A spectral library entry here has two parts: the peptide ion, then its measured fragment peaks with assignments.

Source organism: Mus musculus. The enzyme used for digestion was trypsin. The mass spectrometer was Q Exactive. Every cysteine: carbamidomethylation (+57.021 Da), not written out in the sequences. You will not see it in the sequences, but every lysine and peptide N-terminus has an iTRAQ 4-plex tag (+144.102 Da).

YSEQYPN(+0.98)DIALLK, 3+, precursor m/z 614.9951
- m/z 120.08 intensiteit 25
- m/z 136.08 intensiteit 54 [imm. Y]
- m/z 145.11 intensiteit 17 [whole tag]
- m/z 175.12 intensiteit 18
- m/z 213.09 intensiteit 10 [PN(+0.98) internal]
- m/z 228.18 intensiteit 7
- m/z 291.21 intensiteit 87 [y1]
- m/z 308.17 intensiteit 18 [b1]
- m/z 328.11 intensiteit 58 [PN(+0.98)D internal]
- m/z 388.27 intensiteit 100
- m/z 395.19 intensiteit 8
- m/z 404.30 intensiteit 66 [y2]
- m/z 413.20 intensiteit 9
- m/z 438.28 intensiteit 19
- m/z 441.20 intensiteit 11 [PN(+0.98)DI internal]
- m/z 486.77 intensiteit 16
- m/z 496.25 intensiteit 7 [a3]
- m/z 509.32 intensiteit 7
- m/z 514.81 intensiteit 14 [y8(2+)]
- m/z 517.38 intensiteit 40 [y3]
- m/z 524.25 intensiteit 37 [b3]
- m/z 541.27 intensiteit 20
- m/z 556.32 intensiteit 7
- m/z 574.33 intensiteit 7
- m/z 577.29 intensiteit 13
- m/z 588.42 intensiteit 51 [y4]
- m/z 623.36 intensiteit 8
- m/z 624.31 intensiteit 16 [a4]
- m/z 645.37 intensiteit 10
- m/z 652.31 intensiteit 95 [b4]
- m/z 678.34 intensiteit 23
- m/z 701.50 intensiteit 17 [y5]
- m/z 716.41 intensiteit 14
- m/z 787.37 intensiteit 19 [a5]
- m/z 815.37 intensiteit 45 [b5]
- m/z 816.53 intensiteit 9 [y6]
- m/z 825.41 intensiteit 7
- m/z 931.56 intensiteit 17 [y7]
- m/z 1028.61 intensiteit 10 [y8]
- m/z 1142.48 intensiteit 9 [b8]
P(correct): 99%

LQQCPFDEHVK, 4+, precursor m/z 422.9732
- m/z 101.07 intensiteit 8 [imm. Q]
- m/z 110.07 intensiteit 38 [imm. H]
- m/z 120.08 intensiteit 19 [imm. F]
- m/z 129.07 intensiteit 14
- m/z 133.04 intensiteit 24 [imm. C(cam)]
- m/z 136.08 intensiteit 32
- m/z 145.11 intensiteit 38 [whole tag]
- m/z 145.11 intensiteit 10
- m/z 159.09 intensiteit 11
- m/z 175.12 intensiteit 30
- m/z 203.10 intensiteit 55
- m/z 217.13 intensiteit 19
- m/z 230.20 intensiteit 10 [a1]
- m/z 240.10 intensiteit 8
- m/z 258.19 intensiteit 28 [b1]
- m/z 264.17 intensiteit 11 [y3(2+)]
- m/z 291.21 intensiteit 100 [y1]
- m/z 360.15 intensiteit 11 [PFD internal]
- m/z 371.28 intensiteit 8
- m/z 386.25 intensiteit 20 [b2]
- m/z 390.28 intensiteit 41 [y2]
- m/z 401.23 intensiteit 14
- m/z 402.25 intensiteit 8
- m/z 403.28 intensiteit 20
- m/z 404.30 intensiteit 8
- m/z 428.30 intensiteit 12
- m/z 459.74 intensiteit 10 [y6(2+)]
- m/z 497.32 intensiteit 25
- m/z 500.29 intensiteit 8
- m/z 508.27 intensiteit 8 [y7(2+)]
- m/z 514.31 intensiteit 19 [b3]
- m/z 515.33 intensiteit 14
- m/z 516.29 intensiteit 8
- m/z 527.34 intensiteit 13 [y3]
- m/z 532.36 intensiteit 14
- m/z 587.35 intensiteit 21
- m/z 643.39 intensiteit 8
- m/z 700.44 intensiteit 13
- m/z 702.40 intensiteit 14
- m/z 771.41 intensiteit 8 [y5]
P(correct): 99%

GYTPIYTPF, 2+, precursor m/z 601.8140
- m/z 120.08 intensiteit 14 [imm. F]
- m/z 136.08 intensiteit 35 [imm. Y]
- m/z 145.11 intensiteit 19 [whole tag]
- m/z 158.09 intensiteit 8
- m/z 175.12 intensiteit 55
- m/z 183.15 intensiteit 11
- m/z 211.14 intensiteit 9
- m/z 225.12 intensiteit 13
- m/z 263.14 intensiteit 100 [y2]
- m/z 280.18 intensiteit 17
- m/z 288.20 intensiteit 58
- m/z 291.21 intensiteit 21
- m/z 331.19 intensiteit 13
- m/z 345.22 intensiteit 13
- m/z 365.19 intensiteit 18 [b2]
- m/z 373.26 intensiteit 9
- m/z 404.30 intensiteit 8
- m/z 422.22 intensiteit 21
- m/z 438.25 intensiteit 9 [a3]
- m/z 446.21 intensiteit 15
- m/z 448.23 intensiteit 36 [b3-H2O]
- m/z 457.24 intensiteit 25
- m/z 466.24 intensiteit 46 [b3]
- m/z 503.24 intensiteit 32
- m/z 519.27 intensiteit 7
- m/z 545.28 intensiteit 11 [b4-H2O]
- m/z 574.31 intensiteit 27
- m/z 592.80 intensiteit 19 [parent-H2O(2+)]
- m/z 648.38 intensiteit 9 [a5]
- m/z 676.38 intensiteit 36 [b5]
- m/z 686.39 intensiteit 15
- m/z 787.36 intensiteit 12
- m/z 830.37 intensiteit 20
- m/z 858.39 intensiteit 9
- m/z 889.51 intensiteit 10
- m/z 915.41 intensiteit 8
- m/z 943.45 intensiteit 9
- m/z 1000.50 intensiteit 29
- m/z 1046.50 intensiteit 9
- m/z 1180.62 intensiteit 12
P(correct): 95%

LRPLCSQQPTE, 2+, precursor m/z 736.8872
- m/z 101.07 intensiteit 12 [imm. Q]
- m/z 145.11 intensiteit 47 [whole tag]
- m/z 171.11 intensiteit 39
- m/z 175.12 intensiteit 15
- m/z 199.11 intensiteit 34
- m/z 204.15 intensiteit 17
- m/z 231.10 intensiteit 11 [y2-H2O]
- m/z 232.14 intensiteit 43
- m/z 249.11 intensiteit 46 [y2]
- m/z 291.21 intensiteit 71
- m/z 346.16 intensiteit 35 [y3]
- m/z 348.24 intensiteit 14
- m/z 363.18 intensiteit 16
- m/z 374.16 intensiteit 17
- m/z 392.73 intensiteit 12 [b5(2+)]
- m/z 397.27 intensiteit 15 [b2-NH3]
- m/z 414.29 intensiteit 21 [b2]
- m/z 438.28 intensiteit 13
- m/z 444.76 intensiteit 28
- m/z 460.29 intensiteit 11
- m/z 461.32 intensiteit 15
- m/z 486.28 intensiteit 22
- m/z 491.28 intensiteit 14 [b7-H2O(2+)]
- m/z 495.31 intensiteit 30
- m/z 500.28 intensiteit 28 [b7(2+)]
- m/z 505.20 intensiteit 10
- m/z 508.79 intensiteit 25
- m/z 555.80 intensiteit 12 [b8-NH3(2+)]
- m/z 693.46 intensiteit 14
- m/z 718.32 intensiteit 14
- m/z 718.43 intensiteit 15
- m/z 719.42 intensiteit 49
- m/z 843.50 intensiteit 13 [a6]
- m/z 871.50 intensiteit 15 [b6]
- m/z 888.52 intensiteit 14
- m/z 971.56 intensiteit 41 [a7]
- m/z 999.55 intensiteit 43 [b7]
- m/z 1016.58 intensiteit 30
- m/z 1099.62 intensiteit 100 [a8]
- m/z 1127.61 intensiteit 25 [b8]
P(correct): 99%

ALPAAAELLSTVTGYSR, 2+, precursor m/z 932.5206
- m/z 145.11 intensiteit 37 [whole tag]
- m/z 159.09 intensiteit 12
- m/z 169.10 intensiteit 23 [PA internal]
- m/z 175.12 intensiteit 31 [y1]
- m/z 188.15 intensiteit 47 [a1]
- m/z 216.15 intensiteit 100 [b1]
- m/z 226.08 intensiteit 12
- m/z 240.13 intensiteit 38 [PAA internal]
- m/z 244.09 intensiteit 14
- m/z 259.04 intensiteit 13
- m/z 272.12 intensiteit 14 [AAE internal]
- m/z 291.21 intensiteit 13
- m/z 301.23 intensiteit 19 [a2]
- m/z 311.17 intensiteit 11 [PAAA internal]
- m/z 329.23 intensiteit 68 [b2]
- m/z 351.17 intensiteit 11
- m/z 369.18 intensiteit 15
- m/z 388.08 intensiteit 30
- m/z 400.30 intensiteit 12
- m/z 428.30 intensiteit 24
- m/z 440.21 intensiteit 24 [PAAAE internal]
- m/z 484.11 intensiteit 12
- m/z 497.32 intensiteit 22 [b4]
- m/z 502.12 intensiteit 39
- m/z 518.35 intensiteit 13
- m/z 553.30 intensiteit 16 [PAAAEL internal]
- m/z 568.36 intensiteit 15 [b5]
- m/z 570.19 intensiteit 11
- m/z 615.21 intensiteit 29
- m/z 768.43 intensiteit 15 [b7]
- m/z 870.43 intensiteit 16 [y8]
- m/z 983.51 intensiteit 19 [y9]
- m/z 1096.60 intensiteit 20 [y10]
- m/z 1225.64 intensiteit 14 [y11]
- m/z 1296.68 intensiteit 16 [y12]
- m/z 1301.66 intensiteit 11
- m/z 1367.71 intensiteit 14 [y13]
- m/z 1438.76 intensiteit 13 [y14]
- m/z 1535.81 intensiteit 54 [y15]
- m/z 1719.91 intensiteit 11
P(correct): 99%